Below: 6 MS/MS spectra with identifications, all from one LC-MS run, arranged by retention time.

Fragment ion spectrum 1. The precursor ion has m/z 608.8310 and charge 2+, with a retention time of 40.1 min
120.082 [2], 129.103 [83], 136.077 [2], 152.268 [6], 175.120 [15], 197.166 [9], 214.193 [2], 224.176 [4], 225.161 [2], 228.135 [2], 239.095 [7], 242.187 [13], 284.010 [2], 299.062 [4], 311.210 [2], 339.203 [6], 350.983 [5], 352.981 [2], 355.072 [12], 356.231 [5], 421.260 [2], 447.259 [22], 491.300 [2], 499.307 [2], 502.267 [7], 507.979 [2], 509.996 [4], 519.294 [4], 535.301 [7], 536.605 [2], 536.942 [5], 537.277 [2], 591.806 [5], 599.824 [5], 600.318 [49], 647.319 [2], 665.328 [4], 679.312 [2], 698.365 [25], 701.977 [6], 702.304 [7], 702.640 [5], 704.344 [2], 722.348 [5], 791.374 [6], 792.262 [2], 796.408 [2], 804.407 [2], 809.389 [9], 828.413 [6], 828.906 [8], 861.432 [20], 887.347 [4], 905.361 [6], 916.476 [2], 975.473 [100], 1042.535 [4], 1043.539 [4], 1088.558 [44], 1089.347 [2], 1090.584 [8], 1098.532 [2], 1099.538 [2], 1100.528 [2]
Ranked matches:
1. KINYYNFVR | 99%
Precursor error: +6.1 ppm; Order not shown by the fragments: F7-V8
Fragment ions:
imm F	120.08
imm Y	136.08
y1	175.12
a2	214.19
b2-H2O	224.18
b2-NH3	225.16
internal IN	228.14
b2	242.19
b3-NH3	339.20
b3	356.23
y3	421.26
a4	491.30
b4-NH3	502.27
b4	519.29
y4	535.30
prec-H2O²⁺	599.82
prec-NH3²⁺	600.32
b5-NH3	665.33
y5	698.37
b6	796.41
y6	861.43
y7	975.47
b8	1042.54
b8 M+1	1043.54
y8	1088.56

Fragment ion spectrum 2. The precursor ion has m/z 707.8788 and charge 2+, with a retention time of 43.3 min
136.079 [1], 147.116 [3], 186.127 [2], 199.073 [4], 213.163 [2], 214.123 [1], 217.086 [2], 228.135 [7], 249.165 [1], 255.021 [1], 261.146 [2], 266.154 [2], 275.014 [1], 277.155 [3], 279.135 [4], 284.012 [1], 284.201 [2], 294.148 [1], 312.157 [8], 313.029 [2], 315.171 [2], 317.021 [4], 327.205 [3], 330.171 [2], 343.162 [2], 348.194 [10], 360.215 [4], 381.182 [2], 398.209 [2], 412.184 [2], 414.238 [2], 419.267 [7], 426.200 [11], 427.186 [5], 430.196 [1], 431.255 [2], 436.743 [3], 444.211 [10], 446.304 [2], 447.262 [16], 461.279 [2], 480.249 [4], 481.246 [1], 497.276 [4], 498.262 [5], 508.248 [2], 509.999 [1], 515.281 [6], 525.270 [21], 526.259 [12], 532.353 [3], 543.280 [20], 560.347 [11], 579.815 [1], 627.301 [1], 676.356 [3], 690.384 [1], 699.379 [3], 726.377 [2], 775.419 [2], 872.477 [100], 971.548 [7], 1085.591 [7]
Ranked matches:
1. ESLNVPVDDSLVK | 99%
Precursor error: +5.6 ppm; Order not shown by the fragments: E1-S2, S10-V12
Fragment ions:
y1	147.12
b2-H2O	199.07
b2	217.09
internal LN	228.14
b3-H2O	312.16
internal LNV	327.21
b3	330.17
internal SLNV	414.24
b4-H2O	426.20
b4-NH3	427.19
y8²⁺	436.74
b4	444.21
y4	446.30
b5-H2O	525.27
b5-NH3	526.26
b5	543.28
internal PVDDSL	627.30
y6	676.36
y7	775.42
y8	872.48
y9	971.55
y10	1085.59

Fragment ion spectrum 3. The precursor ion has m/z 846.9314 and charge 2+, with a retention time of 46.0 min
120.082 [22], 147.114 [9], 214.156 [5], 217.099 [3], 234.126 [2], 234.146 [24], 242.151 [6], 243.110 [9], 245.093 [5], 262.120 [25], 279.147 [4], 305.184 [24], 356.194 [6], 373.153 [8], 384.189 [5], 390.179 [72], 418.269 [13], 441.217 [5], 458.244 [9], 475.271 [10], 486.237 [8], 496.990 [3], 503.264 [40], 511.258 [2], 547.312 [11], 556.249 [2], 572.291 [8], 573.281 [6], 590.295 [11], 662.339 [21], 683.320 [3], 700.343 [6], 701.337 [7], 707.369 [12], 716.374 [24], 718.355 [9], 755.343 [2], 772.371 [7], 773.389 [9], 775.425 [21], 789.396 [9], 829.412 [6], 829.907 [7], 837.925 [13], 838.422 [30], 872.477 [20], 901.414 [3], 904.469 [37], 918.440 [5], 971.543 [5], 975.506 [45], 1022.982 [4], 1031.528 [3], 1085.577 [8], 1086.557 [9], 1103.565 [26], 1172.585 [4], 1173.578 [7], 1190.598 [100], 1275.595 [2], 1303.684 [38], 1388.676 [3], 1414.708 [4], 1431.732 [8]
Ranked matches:
1. FNQLSQAELDELASK | 99%
Precursor error: +6.9 ppm; Order not shown by the fragments: F1-N2
Fragment ions:
imm F	120.08
y1	147.11
internal QL-CO	214.16
a2	234.13
y2	234.15
internal QL	242.15
internal NQ	243.11
b2-NH3	245.09
b2	262.12
y3	305.18
internal NQL	356.19
b3-NH3	373.15
b3	390.18
y4	418.27
a4	475.27
b4-NH3	486.24
b4	503.26
y5	547.31
b5-H2O	572.29
b5	590.30
y6	662.34
b6-H2O	700.34
y13-H2O²⁺	707.37
y13²⁺	716.37
b6	718.36
b7-NH3	772.37
y7	775.43
b7	789.40
prec-H2O²⁺	837.93
prec-NH3²⁺	838.42
b8-NH3	901.41
y8	904.47
b8	918.44
y9	975.51
b9	1031.53
y10	1103.57
y11-H2O	1172.59
y11-NH3	1173.58
y11	1190.60
b11	1275.60
y12	1303.68
b12	1388.68
y13-NH3	1414.71
y13	1431.73

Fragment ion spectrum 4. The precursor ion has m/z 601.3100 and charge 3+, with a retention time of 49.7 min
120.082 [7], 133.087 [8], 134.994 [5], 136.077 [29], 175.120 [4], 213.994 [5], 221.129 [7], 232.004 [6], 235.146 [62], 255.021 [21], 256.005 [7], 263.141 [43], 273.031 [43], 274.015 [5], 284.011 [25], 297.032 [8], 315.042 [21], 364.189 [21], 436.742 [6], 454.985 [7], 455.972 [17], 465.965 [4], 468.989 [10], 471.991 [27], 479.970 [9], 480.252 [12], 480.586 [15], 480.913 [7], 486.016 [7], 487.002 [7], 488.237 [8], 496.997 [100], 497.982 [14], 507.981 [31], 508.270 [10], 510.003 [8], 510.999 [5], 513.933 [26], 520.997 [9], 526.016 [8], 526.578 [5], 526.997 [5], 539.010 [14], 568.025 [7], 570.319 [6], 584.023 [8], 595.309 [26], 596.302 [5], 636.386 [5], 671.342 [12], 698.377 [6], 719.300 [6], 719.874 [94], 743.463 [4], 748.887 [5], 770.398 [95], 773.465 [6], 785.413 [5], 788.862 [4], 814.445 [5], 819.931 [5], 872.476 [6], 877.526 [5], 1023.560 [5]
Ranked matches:
1. YVTPSDFDQLKQFLT | 99%
Precursor error: +8.2 ppm; Order not shown by the fragments: S5-D6, F7-D8, Q9-L10, Q12-T15
Fragment ions:
imm F	120.08
imm Y	136.08
a2	235.15
b2	263.14
b3	364.19
y12³⁺	480.25
y12³⁺ M+1	480.59
y4	508.27
y13³⁺	513.93
y9²⁺	570.32
prec-H2O³⁺	595.31
y5	636.39
y11²⁺	671.34
y12²⁺	719.87
y13²⁺	770.40
y14²⁺	819.93
y7	877.53

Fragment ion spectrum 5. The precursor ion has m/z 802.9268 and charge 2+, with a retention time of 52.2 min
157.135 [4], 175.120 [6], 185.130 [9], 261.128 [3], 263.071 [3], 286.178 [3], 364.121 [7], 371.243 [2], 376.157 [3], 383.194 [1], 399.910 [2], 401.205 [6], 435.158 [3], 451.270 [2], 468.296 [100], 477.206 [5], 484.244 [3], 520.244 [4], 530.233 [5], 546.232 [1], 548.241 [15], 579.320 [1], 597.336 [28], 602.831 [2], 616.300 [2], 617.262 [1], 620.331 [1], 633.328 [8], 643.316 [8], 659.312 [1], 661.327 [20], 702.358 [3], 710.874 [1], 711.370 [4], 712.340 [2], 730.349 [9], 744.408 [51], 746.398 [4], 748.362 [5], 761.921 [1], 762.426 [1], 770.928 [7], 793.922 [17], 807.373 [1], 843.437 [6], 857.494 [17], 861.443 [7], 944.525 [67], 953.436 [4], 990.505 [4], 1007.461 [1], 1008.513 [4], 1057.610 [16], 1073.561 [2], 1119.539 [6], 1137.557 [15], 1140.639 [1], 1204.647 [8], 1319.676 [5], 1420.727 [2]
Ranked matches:
1. LATDM(ox)ISIFEPPVR | 99%
Precursor error: +6.9 ppm; Order not shown by the fragments: L1-A2, P12-V13
Fragment ions:
a2	157.14
y1	175.12
b2	185.13
internal M(ox)I	261.13
internal DM(ox)	263.07
b3	286.18
internal TDM(ox)	364.12
y3	371.24
internal DM(ox)I	376.16
b4-H2O	383.19
b4	401.21
internal ATDM(ox)	435.16
y4-NH3	451.27
y4	468.30
internal TDM(ox)I	477.21
b5-CH4SO	484.24
a5	520.24
b5-H2O	530.23
b5	548.24
y5	597.34
y10²⁺	602.83
a6	633.33
b6-H2O	643.32
b6	661.33
y12-NH3²⁺	702.36
b7-H2O	730.35
y6	744.41
b7	748.36
prec-CH4SO²⁺	770.93
prec-H2O²⁺	793.92
b8-H2O	843.44
y7	857.49
b8	861.44
y8	944.53
b9-H2O	990.51
b9	1008.51
y9	1057.61
b10-CH4SO	1073.56
b10-H2O	1119.54
b10	1137.56
y10	1204.65
y11	1319.68
y12	1420.73

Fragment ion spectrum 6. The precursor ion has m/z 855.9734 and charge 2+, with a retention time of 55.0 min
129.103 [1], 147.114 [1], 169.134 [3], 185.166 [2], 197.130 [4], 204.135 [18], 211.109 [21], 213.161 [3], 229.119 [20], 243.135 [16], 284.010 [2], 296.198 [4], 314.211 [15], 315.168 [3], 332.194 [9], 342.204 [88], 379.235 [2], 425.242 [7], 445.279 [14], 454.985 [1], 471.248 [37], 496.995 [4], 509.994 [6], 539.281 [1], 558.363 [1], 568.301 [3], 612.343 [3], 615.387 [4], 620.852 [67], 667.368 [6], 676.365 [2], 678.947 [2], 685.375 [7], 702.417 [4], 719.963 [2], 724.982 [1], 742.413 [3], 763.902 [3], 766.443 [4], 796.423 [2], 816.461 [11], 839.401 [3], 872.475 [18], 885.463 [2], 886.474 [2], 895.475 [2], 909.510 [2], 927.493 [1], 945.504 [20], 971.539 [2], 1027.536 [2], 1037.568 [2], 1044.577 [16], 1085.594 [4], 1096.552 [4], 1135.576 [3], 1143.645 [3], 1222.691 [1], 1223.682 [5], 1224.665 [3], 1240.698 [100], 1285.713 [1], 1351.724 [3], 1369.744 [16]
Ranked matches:
1. (ac)-SVIEPVVENSGILQGK | 99%
Precursor error: +7.2 ppm; Order not shown by the fragments: S1-V2
Fragment ions:
y1-H2O	129.10
y1	147.11
internal PV-CO	169.13
internal VI-CO	185.17
internal PV	197.13
y2	204.14
b2-H2O	211.11
internal VI	213.16
b2	229.12
internal IE	243.14
internal PVV	296.20
a3	314.21
y3-NH3	315.17
y3	332.19
b3	342.20
internal EPVV	425.24
y4	445.28
b4	471.25
y5	558.36
b5	568.30
y12-NH3²⁺	612.34
y6	615.39
y12²⁺	620.85
b6	667.37
y13-H2O²⁺	676.37
y13²⁺	685.38
y7	702.42
b7	766.44
y8	816.46
b8	895.48
y9-H2O	927.49
y9	945.50
y10	1044.58
b10	1096.55
b11-H2O	1135.58
y11	1143.65
y12-H2O	1222.69
y12	1240.70
y13-H2O	1351.72
y13	1369.74

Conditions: Species: Homo sapiens. Method used for fragmentation: HCD.